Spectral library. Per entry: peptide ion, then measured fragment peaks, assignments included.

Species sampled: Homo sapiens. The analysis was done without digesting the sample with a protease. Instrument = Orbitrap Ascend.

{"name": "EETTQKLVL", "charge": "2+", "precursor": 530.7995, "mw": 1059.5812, "peaks": [[118.123,5],[119.049,5],[120.081,61],[129.066,6],[129.102,26],[132.102,23,"y1"],[133.086,10],[136.076,42],[141.066,5],[165.055,10],[166.087,23],[182.081,20],[185.165,7],[189.087,10],[195.077,11],[199.072,8],[201.124,8],[207.114,8],[213.088,10],[217.082,17],[219.150,19],[231.098,25,"a2"],[231.171,14,"y2"],[240.098,6],[240.135,6],[241.082,21,"b2-H2O"],[241.160,8],[242.150,17],[243.134,11],[249.124,28],[253.119,39],[257.160,6],[258.109,6],[259.092,5,"b2"],[278.122,27],[283.130,7],[319.140,7],[328.188,10],[341.163,6],[342.130,5,"b3-H2O"],[346.139,7],[364.151,5],[369.177,7],[371.175,6],[425.166,16],[440.684,5],[443.176,5,"b4-H2O"],[444.246,6],[452.225,12],[454.190,7],[459.220,13],[471.215,9],[472.350,7,"y4"],[495.168,6],[499.247,37],[513.215,9],[513.258,24],[521.826,5],[553.225,38],[565.313,8],[570.363,6],[571.237,11,"b5-H2O"],[572.343,6],[588.372,14],[589.251,7,"b5"],[600.409,5,"y5"],[645.349,8],[664.378,10],[671.415,9],[693.278,14],[699.332,13,"b6-H2O"],[701.349,7],[701.455,9,"y6"],[703.400,20],[717.342,6,"b6"],[729.301,17],[764.395,9],[778.420,11],[783.389,6],[794.408,14],[801.425,5],[802.429,8,"a7"],[802.497,10,"y7"],[812.415,69,"b7-H2O"],[814.435,5],[817.399,15],[817.491,5],[830.425,34,"b7"],[843.399,6],[873.416,5],[879.471,6],[911.481,16,"b8-H2O"],[912.470,6,"b8-NH3"],[928.478,9],[929.495,12,"b8"],[947.484,12],[961.504,5],[1041.559,100],[1060.554,14],[1060.652,30]]}
Confidence: 0.99

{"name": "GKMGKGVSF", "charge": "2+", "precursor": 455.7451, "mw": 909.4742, "peaks": [[110.071,10],[120.081,21,"immonium F"],[129.102,100],[130.123,4],[132.102,4],[136.076,20],[139.087,3],[141.102,6],[143.082,3],[159.113,12],[165.055,8],[166.087,17,"y1"],[168.113,2,"b2-H2O"],[169.061,4],[169.097,8,"b2-NH3"],[182.082,14],[183.149,3],[184.074,3],[186.087,4],[186.124,43,"b2"],[187.108,4],[195.113,2],[207.113,5],[213.124,3],[215.122,2],[225.099,4],[231.170,5],[235.108,2,"y2-H2O"],[237.135,3],[239.103,4],[240.135,4],[241.118,3],[241.166,2],[253.119,23,"y2"],[283.178,3],[288.140,2],[288.661,9,"y6-H2O²⁺"],[297.146,8],[299.155,5,"b3-H2O"],[317.165,14,"b3"],[323.172,17],[331.685,30],[336.202,3],[342.214,4,"int GKGV"],[357.215,2],[358.710,4],[359.208,5],[367.223,4],[367.716,6],[372.706,4],[374.186,5,"b4"],[378.135,2],[382.211,3],[395.124,3],[399.223,5],[411.225,9],[423.235,4],[437.252,5],[441.253,2],[445.260,6,"int KMGK"],[446.768,5],[447.262,8],[465.248,4],[473.256,25],[493.733,3],[502.283,3,"b5"],[537.305,5,"y5"],[542.277,3,"b6-NH3"],[552.280,5],[554.333,3],[560.289,8],[565.347,2],[576.316,5,"y6-H2O"],[593.341,41],[594.325,29,"y6"],[613.349,2],[633.337,6],[635.354,13],[645.338,2],[646.328,8],[651.344,2],[658.372,11,"b7"],[662.366,10],[663.356,23],[680.372,63],[707.353,6,"y7-H2O"],[725.367,73,"y7"],[727.392,2,"b8-H2O"],[745.405,12,"b8"],[751.446,37],[761.431,20],[763.417,2],[764.432,5],[768.416,4],[779.444,23],[782.441,7],[853.458,9,"y8"],[882.531,14],[910.537,37],[1148.513,14]]}
Confidence: 0.99

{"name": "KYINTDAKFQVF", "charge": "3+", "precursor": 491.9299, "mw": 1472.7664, "peaks": [[111.044,3],[120.081,100,"immonium F"],[129.102,18],[132.102,6],[133.086,5],[136.076,12,"immonium Y"],[143.118,27],[165.054,8],[165.103,4],[166.086,36,"y1"],[171.077,2],[171.113,6],[175.055,3],[182.081,13],[184.074,3],[189.087,2],[193.097,5],[195.113,7],[215.139,3],[217.082,3],[219.081,5],[219.149,2],[221.129,5],[233.150,19],[239.103,9],[242.151,3],[249.124,4],[249.161,3],[254.137,3],[263.107,3],[276.135,5],[288.120,5,"int TDA"],[290.149,4],[292.166,4,"b2"],[302.158,3,"b5-NH3²⁺"],[307.134,3],[310.177,4],[320.175,3],[375.691,3],[377.195,6],[384.158,2],[387.238,2,"b3-H2O"],[389.221,3],[403.210,2],[405.249,6,"b3"],[413.193,2],[425.710,3],[426.216,5],[439.178,4],[457.153,2],[474.245,3],[502.265,2,"b4-NH3"],[503.299,5,"int KFQV"],[507.743,2],[514.766,3],[519.295,4,"b4"],[522.328,2],[541.290,3,"b9²⁺"],[550.304,3],[574.304,5],[582.805,4,"y10-H2O²⁺"],[591.320,3],[599.339,3],[602.306,36],[605.318,3,"b10²⁺"],[605.823,5],[612.637,2],[631.852,3],[636.306,3],[646.341,5,"b11-NH3²⁺"],[654.851,5,"b11²⁺"],[669.398,6],[704.344,3],[721.379,18],[726.376,3],[735.369,6,"b6"],[739.418,3,"y6"],[740.434,11],[749.372,35],[790.415,3],[805.428,3],[806.407,22,"b7"],[811.474,24],[812.475,46],[822.427,3],[823.431,15],[832.407,4],[833.410,9],[850.425,6],[851.423,22],[918.465,3],[934.496,4,"b8"],[964.505,21],[981.534,12],[1045.535,12],[1174.599,6],[1263.682,7],[1268.797,3],[1280.704,8],[1409.750,4]]}
Confidence: 0.99